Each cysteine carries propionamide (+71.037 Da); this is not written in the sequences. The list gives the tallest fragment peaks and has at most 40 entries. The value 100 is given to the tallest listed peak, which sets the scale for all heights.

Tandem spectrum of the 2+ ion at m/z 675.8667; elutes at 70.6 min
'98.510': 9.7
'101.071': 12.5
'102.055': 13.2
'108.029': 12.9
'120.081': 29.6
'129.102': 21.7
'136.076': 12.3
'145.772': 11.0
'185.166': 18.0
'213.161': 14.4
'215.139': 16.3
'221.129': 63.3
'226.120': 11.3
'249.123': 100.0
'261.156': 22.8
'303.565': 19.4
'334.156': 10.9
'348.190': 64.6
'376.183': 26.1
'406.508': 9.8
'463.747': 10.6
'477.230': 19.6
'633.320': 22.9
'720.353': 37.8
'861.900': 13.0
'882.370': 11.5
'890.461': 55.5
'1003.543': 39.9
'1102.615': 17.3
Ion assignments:
- 120.081: Imm-F
- 129.102: y1-H2O
- 185.166: VI-CO internal
- 213.161: VI internal
- 221.129: a2
- 249.123: b2
- 261.156: y3
- 348.190: b3
- 376.183: y4
- 477.230: y5
- 633.320: y7
- 720.353: y8
- 890.461: y10
- 1003.543: y11
- 1102.615: y12
Matches:
#1 TFVIGISGVTN[Deamidated]GGK (high, 99%)
Formula: C60H99N15O20; Precursor mass error: -0.2 ppm; Bonds covered: 8 of 13; Protein's organism: Bos taurus; Observed mass: 1349.719 Da; Stretches of unproven order: T1-F2, G5-I6, G8-V9, G12-K14

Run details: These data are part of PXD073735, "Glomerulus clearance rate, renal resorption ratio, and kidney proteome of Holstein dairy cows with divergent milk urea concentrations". The material is from Bos taurus. Conditions of this sample: strain: German Holstein; material: kidney cortex and medulla; medium: total mixed ration, 15% crude protein. The protein sample was treated with trypsin for digestion. The instrument was Q Exactive HF.